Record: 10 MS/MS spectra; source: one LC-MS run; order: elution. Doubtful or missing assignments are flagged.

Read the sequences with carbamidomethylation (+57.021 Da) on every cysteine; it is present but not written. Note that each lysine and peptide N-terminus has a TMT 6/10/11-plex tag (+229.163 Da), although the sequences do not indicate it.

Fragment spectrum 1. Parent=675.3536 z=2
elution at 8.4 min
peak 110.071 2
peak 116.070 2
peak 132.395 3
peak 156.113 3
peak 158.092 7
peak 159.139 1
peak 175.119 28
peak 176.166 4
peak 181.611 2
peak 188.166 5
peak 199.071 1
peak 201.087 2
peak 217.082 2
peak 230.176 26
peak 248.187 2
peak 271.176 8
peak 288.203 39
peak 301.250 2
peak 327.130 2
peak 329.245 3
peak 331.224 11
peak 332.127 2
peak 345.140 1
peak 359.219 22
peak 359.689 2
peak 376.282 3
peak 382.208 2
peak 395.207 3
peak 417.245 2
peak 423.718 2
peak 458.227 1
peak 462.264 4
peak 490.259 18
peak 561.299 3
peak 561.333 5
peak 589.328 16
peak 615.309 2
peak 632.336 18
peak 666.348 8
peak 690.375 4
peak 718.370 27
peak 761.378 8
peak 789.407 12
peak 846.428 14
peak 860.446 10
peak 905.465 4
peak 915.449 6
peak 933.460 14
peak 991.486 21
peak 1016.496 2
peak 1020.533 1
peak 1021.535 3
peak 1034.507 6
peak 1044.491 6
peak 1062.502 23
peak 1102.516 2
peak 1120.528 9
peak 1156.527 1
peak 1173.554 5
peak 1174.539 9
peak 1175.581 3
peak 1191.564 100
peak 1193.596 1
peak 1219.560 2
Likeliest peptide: EMVEAGSELR
Match probability: 99%
Precursor error: +5.0 ppm
Bonds covered: 9 of 9
Neutral mass: 1348.693 Da
Order not fixed by the main ion series: none
Marked peaks:
peak 110.071 2 ?
peak 116.070 2 ?
peak 132.395 3 ?
peak 156.113 3 ?
peak 158.092 7 y_1-NH3
peak 159.139 1 ?
peak 175.119 28 y_1
peak 176.166 4 ?
peak 181.611 2 ?
peak 188.166 5 ?
peak 199.071 1 SE-H2O internal
peak 201.087 2 EA internal
peak 217.082 2 SE internal
peak 230.176 26 ?
peak 248.187 2 ?
peak 271.176 8 y_2-NH3
peak 288.203 39 y_2
peak 301.250 2 ?
peak 327.130 2 ?
peak 329.245 3 ?
peak 331.224 11 ?
peak 332.127 2 ?
peak 345.140 1 EAGS internal
peak 359.219 22 ?
peak 359.689 2 ?
peak 376.282 3 ?
peak 382.208 2 ?
peak 395.207 3 ?
peak 417.245 2 y_3
peak 423.718 2 ?
peak 458.227 1 ?
peak 462.264 4 ?
peak 490.259 18 ?
peak 561.299 3 y_5
peak 561.333 5 ?
peak 589.328 16 ?
peak 615.309 2 y_6-NH3
peak 632.336 18 y_6
peak 666.348 8 precursor-H2O++
peak 690.375 4 ?
peak 718.370 27 b_4
peak 761.378 8 y_7
peak 789.407 12 b_5
peak 846.428 14 b_6
peak 860.446 10 y_8
peak 905.465 4 a_7
peak 915.449 6 b_7-H2O
peak 933.460 14 b_7
peak 991.486 21 y_9
peak 1016.496 2 ?
peak 1020.533 1 ?
peak 1021.535 3 ?
peak 1034.507 6 a_8
peak 1044.491 6 b_8-H2O
peak 1062.502 23 b_8
peak 1102.516 2 ?
peak 1120.528 9 ?
peak 1156.527 1 ?
peak 1173.554 5 ?
peak 1174.539 9 ?
peak 1175.581 3 b_9
peak 1191.564 100 ?
peak 1193.596 1 ?
peak 1219.560 2 ?

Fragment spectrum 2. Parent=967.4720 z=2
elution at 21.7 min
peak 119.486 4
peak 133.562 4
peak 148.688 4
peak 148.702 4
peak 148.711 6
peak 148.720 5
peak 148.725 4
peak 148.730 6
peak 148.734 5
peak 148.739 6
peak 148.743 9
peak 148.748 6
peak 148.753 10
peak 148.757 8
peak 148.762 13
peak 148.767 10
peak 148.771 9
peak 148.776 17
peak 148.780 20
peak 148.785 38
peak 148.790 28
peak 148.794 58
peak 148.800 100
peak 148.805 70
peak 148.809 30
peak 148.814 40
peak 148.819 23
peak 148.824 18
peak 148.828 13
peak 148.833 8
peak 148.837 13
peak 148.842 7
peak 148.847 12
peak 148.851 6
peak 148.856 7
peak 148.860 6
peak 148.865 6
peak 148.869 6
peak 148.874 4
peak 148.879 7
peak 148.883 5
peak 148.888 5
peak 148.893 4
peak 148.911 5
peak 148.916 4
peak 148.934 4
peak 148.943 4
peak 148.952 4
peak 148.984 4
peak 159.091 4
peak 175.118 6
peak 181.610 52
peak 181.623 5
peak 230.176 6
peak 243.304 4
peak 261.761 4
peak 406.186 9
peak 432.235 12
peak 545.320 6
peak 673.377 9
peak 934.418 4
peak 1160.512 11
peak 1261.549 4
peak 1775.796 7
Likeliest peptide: SDLQTPEWVGADCAR
Match probability: 50%
Neutral mass: 1932.929 Da
Marked peaks:
peak 119.486 4 ?
peak 133.562 4 ?
peak 148.688 4 ?
peak 148.702 4 ?
peak 148.711 6 ?
peak 148.720 5 ?
peak 148.725 4 ?
peak 148.730 6 ?
peak 148.734 5 ?
peak 148.739 6 ?
peak 148.743 9 ?
peak 148.748 6 ?
peak 148.753 10 ?
peak 148.757 8 ?
peak 148.762 13 ?
peak 148.767 10 ?
peak 148.771 9 ?
peak 148.776 17 ?
peak 148.780 20 ?
peak 148.785 38 ?
peak 148.790 28 ?
peak 148.794 58 ?
peak 148.800 100 ?
peak 148.805 70 ?
peak 148.809 30 ?
peak 148.814 40 ?
peak 148.819 23 ?
peak 148.824 18 ?
peak 148.828 13 ?
peak 148.833 8 ?
peak 148.837 13 ?
peak 148.842 7 ?
peak 148.847 12 ?
peak 148.851 6 ?
peak 148.856 7 ?
peak 148.860 6 ?
peak 148.865 6 ?
peak 148.869 6 ?
peak 148.874 4 ?
peak 148.879 7 ?
peak 148.883 5 ?
peak 148.888 5 ?
peak 148.893 4 ?
peak 148.911 5 ?
peak 148.916 4 ?
peak 148.934 4 ?
peak 148.943 4 ?
peak 148.952 4 ?
peak 148.984 4 ?
peak 159.091 4 imm W
peak 175.118 6 y_1
peak 181.610 52 ?
peak 181.623 5 ?
peak 230.176 6 ?
peak 243.304 4 ?
peak 261.761 4 ?
peak 406.186 9 y_3
peak 432.235 12 b_2
peak 545.320 6 b_3
peak 673.377 9 b_4
peak 934.418 4 y_8
peak 1160.512 11 y_10
peak 1261.549 4 y_11
peak 1775.796 7 ?

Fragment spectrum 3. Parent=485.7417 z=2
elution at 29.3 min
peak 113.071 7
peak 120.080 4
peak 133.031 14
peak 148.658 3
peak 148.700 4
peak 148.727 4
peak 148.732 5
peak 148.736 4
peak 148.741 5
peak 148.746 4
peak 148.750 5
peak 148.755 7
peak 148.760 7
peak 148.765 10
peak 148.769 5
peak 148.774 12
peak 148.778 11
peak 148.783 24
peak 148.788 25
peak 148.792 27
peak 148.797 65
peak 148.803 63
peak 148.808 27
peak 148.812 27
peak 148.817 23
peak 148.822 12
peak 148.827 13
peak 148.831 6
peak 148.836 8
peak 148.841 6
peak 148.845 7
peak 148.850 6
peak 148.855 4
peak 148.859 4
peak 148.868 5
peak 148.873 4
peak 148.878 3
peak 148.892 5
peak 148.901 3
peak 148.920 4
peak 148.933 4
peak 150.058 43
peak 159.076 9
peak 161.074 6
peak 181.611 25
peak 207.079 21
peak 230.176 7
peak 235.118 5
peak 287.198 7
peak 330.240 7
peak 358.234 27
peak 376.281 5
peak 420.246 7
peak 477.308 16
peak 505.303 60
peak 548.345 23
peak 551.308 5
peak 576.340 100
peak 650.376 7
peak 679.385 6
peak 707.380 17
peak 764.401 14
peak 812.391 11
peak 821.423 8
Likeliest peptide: GAFAMGGM
Match probability: 98%
Precursor error: +7.6 ppm
Bonds covered: 7 of 7
Neutral mass: 969.469 Da
Order not fixed by the main ion series: none
Marked peaks:
peak 113.071 7 ?
peak 120.080 4 imm F
peak 133.031 14 ?
peak 148.658 3 ?
peak 148.700 4 ?
peak 148.727 4 ?
peak 148.732 5 ?
peak 148.736 4 ?
peak 148.741 5 ?
peak 148.746 4 ?
peak 148.750 5 ?
peak 148.755 7 ?
peak 148.760 7 ?
peak 148.765 10 ?
peak 148.769 5 ?
peak 148.774 12 ?
peak 148.778 11 ?
peak 148.783 24 ?
peak 148.788 25 ?
peak 148.792 27 ?
peak 148.797 65 ?
peak 148.803 63 ?
peak 148.808 27 ?
peak 148.812 27 ?
peak 148.817 23 ?
peak 148.822 12 ?
peak 148.827 13 ?
peak 148.831 6 ?
peak 148.836 8 ?
peak 148.841 6 ?
peak 148.845 7 ?
peak 148.850 6 ?
peak 148.855 4 ?
peak 148.859 4 ?
peak 148.868 5 ?
peak 148.873 4 ?
peak 148.878 3 ?
peak 148.892 5 ?
peak 148.901 3 ?
peak 148.920 4 ?
peak 148.933 4 ?
peak 150.058 43 y_1
peak 159.076 9 ?
peak 161.074 6 ?
peak 181.611 25 ?
peak 207.079 21 y_2
peak 230.176 7 ?
peak 235.118 5 ?
peak 287.198 7 b_1
peak 330.240 7 a_2
peak 358.234 27 b_2
peak 376.281 5 ?
peak 420.246 7 ?
peak 477.308 16 a_3
peak 505.303 60 b_3
peak 548.345 23 a_4
peak 551.308 5 ?
peak 576.340 100 b_4
peak 650.376 7 ?
peak 679.385 6 a_5
peak 707.380 17 b_5
peak 764.401 14 b_6
peak 812.391 11 ?
peak 821.423 8 b_7

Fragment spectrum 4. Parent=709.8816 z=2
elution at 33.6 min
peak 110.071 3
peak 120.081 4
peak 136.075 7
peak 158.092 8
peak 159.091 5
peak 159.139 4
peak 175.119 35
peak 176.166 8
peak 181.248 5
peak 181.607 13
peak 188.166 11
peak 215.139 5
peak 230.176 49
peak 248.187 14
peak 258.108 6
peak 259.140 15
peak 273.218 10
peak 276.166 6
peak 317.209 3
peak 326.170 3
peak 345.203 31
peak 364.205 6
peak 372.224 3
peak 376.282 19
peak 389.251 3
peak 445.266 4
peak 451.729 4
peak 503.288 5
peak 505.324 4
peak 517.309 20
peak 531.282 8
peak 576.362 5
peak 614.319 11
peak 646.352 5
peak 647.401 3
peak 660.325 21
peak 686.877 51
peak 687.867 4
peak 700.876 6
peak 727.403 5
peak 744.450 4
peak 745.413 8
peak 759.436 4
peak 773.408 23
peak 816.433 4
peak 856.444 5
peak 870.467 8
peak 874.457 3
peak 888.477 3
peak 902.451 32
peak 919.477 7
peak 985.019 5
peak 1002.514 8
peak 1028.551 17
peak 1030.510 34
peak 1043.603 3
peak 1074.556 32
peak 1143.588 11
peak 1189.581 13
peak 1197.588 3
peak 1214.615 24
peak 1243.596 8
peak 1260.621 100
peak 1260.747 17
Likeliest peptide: DWT(fo)IEQITR
Match probability: 90%
Precursor error: +5.8 ppm
Bonds covered: 8 of 8
Neutral mass: 1417.749 Da
Order not fixed by the main ion series: none
Marked peaks:
peak 110.071 3 ?
peak 120.081 4 ?
peak 136.075 7 ?
peak 158.092 8 y_1-NH3
peak 159.091 5 imm W
peak 159.139 4 ?
peak 175.119 35 y_1
peak 176.166 8 ?
peak 181.248 5 ?
peak 181.607 13 ?
peak 188.166 11 ?
peak 215.139 5 ?
peak 230.176 49 ?
peak 248.187 14 ?
peak 258.108 6 ?
peak 259.140 15 y_2-NH3
peak 273.218 10 ?
peak 276.166 6 y_2
peak 317.209 3 ?
peak 326.170 3 ?
peak 345.203 31 ?
peak 364.205 6 ?
peak 372.224 3 y_3-NH3
peak 376.282 19 ?
peak 389.251 3 y_3
peak 445.266 4 ?
peak 451.729 4 ?
peak 503.288 5 a_2
peak 505.324 4 ?
peak 517.309 20 y_4
peak 531.282 8 b_2
peak 576.362 5 ?
peak 614.319 11 ?
peak 646.352 5 y_5
peak 647.401 3 ?
peak 660.325 21 b_3
peak 686.877 51 ?
peak 687.867 4 ?
peak 700.876 6 precursor-H2O++
peak 727.403 5 ?
peak 744.450 4 ?
peak 745.413 8 a_4
peak 759.436 4 y_6
peak 773.408 23 b_4
peak 816.433 4 ?
peak 856.444 5 ?
peak 870.467 8 y_7-H2O
peak 874.457 3 ?
peak 888.477 3 y_7
peak 902.451 32 b_5
peak 919.477 7 ?
peak 985.019 5 ?
peak 1002.514 8 a_6
peak 1028.551 17 ?
peak 1030.510 34 b_6
peak 1043.603 3 ?
peak 1074.556 32 y_8
peak 1143.588 11 b_7
peak 1189.581 13 ?
peak 1197.588 3 ?
peak 1214.615 24 ?
peak 1243.596 8 ?
peak 1260.621 100 ?
peak 1260.747 17 ?

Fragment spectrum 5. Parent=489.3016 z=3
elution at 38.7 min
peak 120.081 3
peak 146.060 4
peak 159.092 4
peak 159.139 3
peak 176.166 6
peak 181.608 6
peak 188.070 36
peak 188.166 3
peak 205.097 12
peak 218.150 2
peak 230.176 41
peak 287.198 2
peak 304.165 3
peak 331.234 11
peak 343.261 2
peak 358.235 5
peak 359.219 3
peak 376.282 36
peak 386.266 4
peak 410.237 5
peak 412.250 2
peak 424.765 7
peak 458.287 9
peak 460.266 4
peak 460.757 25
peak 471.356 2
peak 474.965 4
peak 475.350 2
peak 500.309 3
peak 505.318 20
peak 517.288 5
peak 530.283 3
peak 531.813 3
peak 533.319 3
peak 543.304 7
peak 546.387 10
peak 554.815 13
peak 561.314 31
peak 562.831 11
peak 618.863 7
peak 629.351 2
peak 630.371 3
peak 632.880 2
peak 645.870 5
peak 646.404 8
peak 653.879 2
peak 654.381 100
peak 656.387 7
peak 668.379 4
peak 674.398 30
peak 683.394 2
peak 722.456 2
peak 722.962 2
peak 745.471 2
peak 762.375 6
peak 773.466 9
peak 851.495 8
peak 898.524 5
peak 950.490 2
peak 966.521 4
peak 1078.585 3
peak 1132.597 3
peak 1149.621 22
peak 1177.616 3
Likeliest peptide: GVNVLADAVK, carrying a sodium ion in place of a proton (+21.982 Da) at an undetermined site
Match probability: 40%
Neutral mass: 1464.883 Da
Marked peaks:
peak 120.081 3 ?
peak 146.060 4 ?
peak 159.092 4 ?
peak 159.139 3 ?
peak 176.166 6 ?
peak 181.608 6 ?
peak 188.070 36 ?
peak 188.166 3 ?
peak 205.097 12 ?
peak 218.150 2 ?
peak 230.176 41 ?
peak 287.198 2 b_1
peak 304.165 3 ?
peak 331.234 11 ?
peak 343.261 2 ?
peak 358.235 5 ?
peak 359.219 3 ?
peak 376.282 36 y_1
peak 386.266 4 b_2
peak 410.237 5 ?
peak 412.250 2 ?
peak 424.765 7 ?
peak 458.287 9 ?
peak 460.266 4 ?
peak 460.757 25 ?
peak 471.356 2 ?
peak 474.965 4 ?
peak 475.350 2 y_2
peak 500.309 3 b_3
peak 505.318 20 ?
peak 517.288 5 ?
peak 530.283 3 ?
peak 531.813 3 y_8-H2O++
peak 533.319 3 ?
peak 543.304 7 ?
peak 546.387 10 y_3
peak 554.815 13 ?
peak 561.314 31 ?
peak 562.831 11 ?
peak 618.863 7 ?
peak 629.351 2 ?
peak 630.371 3 ?
peak 632.880 2 ?
peak 645.870 5 ?
peak 646.404 8 ?
peak 653.879 2 ?
peak 654.381 100 ?
peak 656.387 7 ?
peak 668.379 4 ?
peak 674.398 30 ?
peak 683.394 2 y_4
peak 722.456 2 ?
peak 722.962 2 ?
peak 745.471 2 ?
peak 762.375 6 ?
peak 773.466 9 ?
peak 851.495 8 ?
peak 898.524 5 ?
peak 950.490 2 ?
peak 966.521 4 ?
peak 1078.585 3 ?
peak 1132.597 3 ?
peak 1149.621 22 ?
peak 1177.616 3 ?

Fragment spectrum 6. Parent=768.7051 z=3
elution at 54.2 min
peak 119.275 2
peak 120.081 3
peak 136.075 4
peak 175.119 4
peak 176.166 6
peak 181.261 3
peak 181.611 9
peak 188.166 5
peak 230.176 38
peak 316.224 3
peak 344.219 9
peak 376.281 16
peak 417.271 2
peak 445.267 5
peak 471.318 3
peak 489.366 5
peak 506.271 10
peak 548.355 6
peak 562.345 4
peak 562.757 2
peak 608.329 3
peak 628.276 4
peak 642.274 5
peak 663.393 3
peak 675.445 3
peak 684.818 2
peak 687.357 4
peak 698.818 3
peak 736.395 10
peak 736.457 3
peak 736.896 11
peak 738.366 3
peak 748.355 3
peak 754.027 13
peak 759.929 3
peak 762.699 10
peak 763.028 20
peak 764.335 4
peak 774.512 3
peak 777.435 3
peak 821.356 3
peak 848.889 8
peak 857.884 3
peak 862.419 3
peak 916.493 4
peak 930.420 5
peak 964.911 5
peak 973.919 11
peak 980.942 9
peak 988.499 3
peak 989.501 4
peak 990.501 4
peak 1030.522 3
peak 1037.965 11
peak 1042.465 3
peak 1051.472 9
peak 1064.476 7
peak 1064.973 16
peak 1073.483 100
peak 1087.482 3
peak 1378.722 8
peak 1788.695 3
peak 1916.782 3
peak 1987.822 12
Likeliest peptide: no reliable match
Neutral mass: 2303.093 Da

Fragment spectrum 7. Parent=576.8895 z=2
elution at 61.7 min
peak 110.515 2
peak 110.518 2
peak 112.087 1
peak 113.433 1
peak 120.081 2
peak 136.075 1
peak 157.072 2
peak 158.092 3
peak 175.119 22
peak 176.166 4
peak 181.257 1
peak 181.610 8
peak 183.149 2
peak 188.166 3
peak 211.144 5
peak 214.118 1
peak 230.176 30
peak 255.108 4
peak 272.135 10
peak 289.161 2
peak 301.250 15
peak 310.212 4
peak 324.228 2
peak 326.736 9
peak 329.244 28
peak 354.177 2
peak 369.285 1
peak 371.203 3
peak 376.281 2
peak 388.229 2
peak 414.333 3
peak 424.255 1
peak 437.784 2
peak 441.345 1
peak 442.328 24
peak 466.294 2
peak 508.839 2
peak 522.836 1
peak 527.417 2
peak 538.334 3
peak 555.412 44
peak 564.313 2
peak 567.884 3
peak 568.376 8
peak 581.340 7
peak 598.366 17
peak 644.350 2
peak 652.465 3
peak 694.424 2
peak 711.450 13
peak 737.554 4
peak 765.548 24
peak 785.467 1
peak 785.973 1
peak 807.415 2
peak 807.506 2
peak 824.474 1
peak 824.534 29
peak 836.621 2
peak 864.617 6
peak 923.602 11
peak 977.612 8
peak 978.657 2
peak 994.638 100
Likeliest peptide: VILPLVNR
Match probability: 99%
Precursor error: +4.4 ppm
Bonds covered: 7 of 7
Neutral mass: 1151.764 Da
Order not fixed by the main ion series: none
Marked peaks:
peak 110.515 2 ?
peak 110.518 2 ?
peak 112.087 1 imm R-NH3
peak 113.433 1 ?
peak 120.081 2 ?
peak 136.075 1 ?
peak 157.072 2 ?
peak 158.092 3 y_1-NH3
peak 175.119 22 y_1
peak 176.166 4 ?
peak 181.257 1 ?
peak 181.610 8 ?
peak 183.149 2 LP-CO internal
peak 188.166 3 ?
peak 211.144 5 LP internal
peak 214.118 1 VN internal
peak 230.176 30 ?
peak 255.108 4 ?
peak 272.135 10 y_2-NH3
peak 289.161 2 y_2
peak 301.250 15 a_1
peak 310.212 4 PLV internal
peak 324.228 2 ILP internal
peak 326.736 9 ?
peak 329.244 28 b_1
peak 354.177 2 ?
peak 369.285 1 ?
peak 371.203 3 y_3-NH3
peak 376.281 2 ?
peak 388.229 2 y_3
peak 414.333 3 a_2
peak 424.255 1 PLVN internal
peak 437.784 2 ?
peak 441.345 1 ?
peak 442.328 24 b_2
peak 466.294 2 ?
peak 508.839 2 ?
peak 522.836 1 ?
peak 527.417 2 a_3
peak 538.334 3 ?
peak 555.412 44 b_3
peak 564.313 2 ?
peak 567.884 3 precursor-H2O++
peak 568.376 8 precursor-NH3++
peak 581.340 7 y_5-NH3
peak 598.366 17 y_5
peak 644.350 2 ?
peak 652.465 3 b_4
peak 694.424 2 y_6-NH3
peak 711.450 13 y_6
peak 737.554 4 a_5
peak 765.548 24 b_5
peak 785.467 1 ?
peak 785.973 1 ?
peak 807.415 2 ?
peak 807.506 2 y_7-NH3
peak 824.474 1 ?
peak 824.534 29 y_7
peak 836.621 2 a_6
peak 864.617 6 b_6
peak 923.602 11 ?
peak 977.612 8 ?
peak 978.657 2 b_7
peak 994.638 100 ?

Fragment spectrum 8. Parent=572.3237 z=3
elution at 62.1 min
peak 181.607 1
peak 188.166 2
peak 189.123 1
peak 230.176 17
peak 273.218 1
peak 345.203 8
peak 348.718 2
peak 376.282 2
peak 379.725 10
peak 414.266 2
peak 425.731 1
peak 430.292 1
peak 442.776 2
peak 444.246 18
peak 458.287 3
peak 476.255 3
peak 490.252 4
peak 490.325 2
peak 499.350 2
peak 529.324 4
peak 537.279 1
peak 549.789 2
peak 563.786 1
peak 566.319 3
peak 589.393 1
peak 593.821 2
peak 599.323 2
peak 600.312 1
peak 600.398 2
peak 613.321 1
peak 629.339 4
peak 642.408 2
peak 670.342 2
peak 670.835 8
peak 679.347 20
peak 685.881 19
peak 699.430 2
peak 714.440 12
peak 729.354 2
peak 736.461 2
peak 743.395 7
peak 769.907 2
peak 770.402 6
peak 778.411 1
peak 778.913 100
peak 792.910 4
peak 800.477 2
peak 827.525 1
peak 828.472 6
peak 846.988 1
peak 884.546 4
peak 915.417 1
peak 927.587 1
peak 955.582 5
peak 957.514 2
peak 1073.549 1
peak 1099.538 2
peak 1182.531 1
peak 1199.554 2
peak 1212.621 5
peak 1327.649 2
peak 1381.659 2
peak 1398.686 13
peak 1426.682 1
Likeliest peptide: DIALGEEFVNK plus a sodium ion in place of a proton (+21.982 Da), site not determined
Match probability: 90%
Neutral mass: 1713.949 Da
Marked peaks:
peak 181.607 1 ?
peak 188.166 2 ?
peak 189.123 1 ?
peak 230.176 17 ?
peak 273.218 1 ?
peak 345.203 8 b_1
peak 348.718 2 ?
peak 376.282 2 y_1
peak 379.725 10 ?
peak 414.266 2 ?
peak 425.731 1 ?
peak 430.292 1 a_2
peak 442.776 2 ?
peak 444.246 18 y_5++
peak 458.287 3 b_2
peak 476.255 3 ?
peak 490.252 4 ?
peak 490.325 2 y_2
peak 499.350 2 ?
peak 529.324 4 b_3
peak 537.279 1 y_7++
peak 549.789 2 ?
peak 563.786 1 ?
peak 566.319 3 precursor-H2O+++
peak 589.393 1 y_3
peak 593.821 2 y_8++
peak 599.323 2 ?
peak 600.312 1 ?
peak 600.398 2 ?
peak 613.321 1 ?
peak 629.339 4 y_9++
peak 642.408 2 b_4
peak 670.342 2 ?
peak 670.835 8 ?
peak 679.347 20 ?
peak 685.881 19 y_10++
peak 699.430 2 b_5
peak 714.440 12 ?
peak 729.354 2 ?
peak 736.461 2 y_4
peak 743.395 7 ?
peak 769.907 2 ?
peak 770.402 6 ?
peak 778.411 1 ?
peak 778.913 100 ?
peak 792.910 4 ?
peak 800.477 2 a_6
peak 827.525 1 ?
peak 828.472 6 b_6
peak 846.988 1 ?
peak 884.546 4 ?
peak 915.417 1 ?
peak 927.587 1 ?
peak 955.582 5 ?
peak 957.514 2 ?
peak 1073.549 1 y_7
peak 1099.538 2 ?
peak 1182.531 1 ?
peak 1199.554 2 ?
peak 1212.621 5 ?
peak 1327.649 2 ?
peak 1381.659 2 ?
peak 1398.686 13 ?
peak 1426.682 1 ?

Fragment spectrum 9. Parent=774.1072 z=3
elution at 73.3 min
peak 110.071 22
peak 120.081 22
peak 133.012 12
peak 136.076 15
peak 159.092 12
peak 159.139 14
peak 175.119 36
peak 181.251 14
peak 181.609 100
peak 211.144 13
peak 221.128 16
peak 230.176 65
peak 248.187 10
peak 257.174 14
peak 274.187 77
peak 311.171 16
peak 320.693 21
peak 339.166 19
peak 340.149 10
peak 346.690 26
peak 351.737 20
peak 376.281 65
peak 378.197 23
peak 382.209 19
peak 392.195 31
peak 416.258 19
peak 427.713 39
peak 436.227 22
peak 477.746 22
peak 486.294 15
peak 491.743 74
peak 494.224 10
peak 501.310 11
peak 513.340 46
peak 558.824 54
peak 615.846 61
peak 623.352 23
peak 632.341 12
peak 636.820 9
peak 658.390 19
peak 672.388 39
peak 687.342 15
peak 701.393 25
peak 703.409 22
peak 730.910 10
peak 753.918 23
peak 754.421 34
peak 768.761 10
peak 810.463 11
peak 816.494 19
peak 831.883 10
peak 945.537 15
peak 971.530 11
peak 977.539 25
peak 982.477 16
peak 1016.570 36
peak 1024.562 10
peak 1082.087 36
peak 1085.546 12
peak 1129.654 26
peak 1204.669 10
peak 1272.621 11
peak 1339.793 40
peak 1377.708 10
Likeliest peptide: KDELGDNLYIAQLDVR
Match probability: 99%
Precursor error: +6.8 ppm
Bonds covered: 10 of 15
Neutral mass: 2319.300 Da
Order not fixed by the main ion series: K1-D2, L4-G5, A11-D14
Marked peaks:
peak 110.071 22 ?
peak 120.081 22 ?
peak 133.012 12 ?
peak 136.076 15 imm Y
peak 159.092 12 ?
peak 159.139 14 ?
peak 175.119 36 y_1
peak 181.251 14 ?
peak 181.609 100 ?
peak 211.144 13 ?
peak 221.128 16 ?
peak 230.176 65 ?
peak 248.187 10 ?
peak 257.174 14 ?
peak 274.187 77 y_2
peak 311.171 16 ?
peak 320.693 21 ?
peak 339.166 19 ?
peak 340.149 10 ?
peak 346.690 26 ?
peak 351.737 20 b_2++
peak 376.281 65 ?
peak 378.197 23 ?
peak 382.209 19 ?
peak 392.195 31 ?
peak 416.258 19 b_3++
peak 427.713 39 ?
peak 436.227 22 ?
peak 477.746 22 ?
peak 486.294 15 ?
peak 491.743 74 ?
peak 494.224 10 ?
peak 501.310 11 b_5++
peak 513.340 46 ?
peak 558.824 54 b_6++
peak 615.846 61 b_7++
peak 623.352 23 ?
peak 632.341 12 ?
peak 636.820 9 ?
peak 658.390 19 ?
peak 672.388 39 b_8++
peak 687.342 15 ?
peak 701.393 25 y_6
peak 703.409 22 ?
peak 730.910 10 ?
peak 753.918 23 b_9++
peak 754.421 34 b_9++ 13C
peak 768.761 10 ?
peak 810.463 11 b_10++
peak 816.494 19 ?
peak 831.883 10 ?
peak 945.537 15 ?
peak 971.530 11 ?
peak 977.539 25 y_8
peak 982.477 16 ?
peak 1016.570 36 ?
peak 1024.562 10 ?
peak 1082.087 36 ?
peak 1085.546 12 ?
peak 1129.654 26 ?
peak 1204.669 10 y_10
peak 1272.621 11 ?
peak 1339.793 40 ?
peak 1377.708 10 ?

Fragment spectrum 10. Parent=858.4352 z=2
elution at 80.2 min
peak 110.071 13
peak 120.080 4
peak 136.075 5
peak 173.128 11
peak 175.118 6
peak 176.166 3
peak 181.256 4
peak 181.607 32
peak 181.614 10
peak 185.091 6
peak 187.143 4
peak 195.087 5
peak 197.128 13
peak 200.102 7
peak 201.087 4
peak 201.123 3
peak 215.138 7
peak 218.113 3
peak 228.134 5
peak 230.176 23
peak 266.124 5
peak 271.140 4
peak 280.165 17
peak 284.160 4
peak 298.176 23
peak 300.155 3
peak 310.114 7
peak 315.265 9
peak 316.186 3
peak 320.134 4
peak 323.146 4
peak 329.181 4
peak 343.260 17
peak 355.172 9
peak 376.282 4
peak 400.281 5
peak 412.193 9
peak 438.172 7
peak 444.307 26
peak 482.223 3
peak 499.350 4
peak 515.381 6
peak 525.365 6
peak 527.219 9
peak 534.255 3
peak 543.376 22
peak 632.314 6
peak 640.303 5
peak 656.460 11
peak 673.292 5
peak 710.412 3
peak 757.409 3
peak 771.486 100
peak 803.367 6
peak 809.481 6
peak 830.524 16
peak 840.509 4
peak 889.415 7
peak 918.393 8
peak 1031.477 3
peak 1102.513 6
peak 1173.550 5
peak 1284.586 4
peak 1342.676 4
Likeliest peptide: LGYFVTESSEHFA
Match probability: 50%
Neutral mass: 1714.856 Da
Marked peaks:
peak 110.071 13 imm H
peak 120.080 4 imm F
peak 136.075 5 imm Y
peak 173.128 11 ?
peak 175.118 6 ?
peak 176.166 3 ?
peak 181.256 4 ?
peak 181.607 32 ?
peak 181.614 10 ?
peak 185.091 6 ?
peak 187.143 4 ?
peak 195.087 5 ?
peak 197.128 13 ?
peak 200.102 7 ?
peak 201.087 4 ?
peak 201.123 3 ?
peak 215.138 7 ?
peak 218.113 3 ?
peak 228.134 5 ?
peak 230.176 23 ?
peak 266.124 5 ?
peak 271.140 4 ?
peak 280.165 17 ?
peak 284.160 4 ?
peak 298.176 23 ?
peak 300.155 3 ?
peak 310.114 7 ?
peak 315.265 9 a_1
peak 316.186 3 ?
peak 320.134 4 ?
peak 323.146 4 ?
peak 329.181 4 ?
peak 343.260 17 b_1
peak 355.172 9 ?
peak 376.282 4 ?
peak 400.281 5 b_2
peak 412.193 9 ?
peak 438.172 7 ?
peak 444.307 26 ?
peak 482.223 3 ?
peak 499.350 4 ?
peak 515.381 6 ?
peak 525.365 6 ?
peak 527.219 9 ?
peak 534.255 3 ?
peak 543.376 22 ?
peak 632.314 6 ?
peak 640.303 5 ?
peak 656.460 11 ?
peak 673.292 5 ?
peak 710.412 3 b_4
peak 757.409 3 ?
peak 771.486 100 ?
peak 803.367 6 ?
peak 809.481 6 b_5
peak 830.524 16 ?
peak 840.509 4 ?
peak 889.415 7 ?
peak 918.393 8 ?
peak 1031.477 3 ?
peak 1102.513 6 ?
peak 1173.550 5 ?
peak 1284.586 4 ?
peak 1342.676 4 b_10

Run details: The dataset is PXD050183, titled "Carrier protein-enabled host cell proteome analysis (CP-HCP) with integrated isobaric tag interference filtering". The sample was prepared from Escherichia coli. DH5-alpha E. coli grown in LB, lysed, trypsin-digested, TMT-labelled and multiplexed with varying carrier proteome and BSA; analysed on Orbitrap Fusion by data-dependent MS2 or SPS-MS3 with real-time search. Experimental condition: strain: DH5-alpha; material: cell lysate digest; medium: LB broth. Peptides were generated by digestion with trypsin. Measured on Orbitrap Fusion (HCD).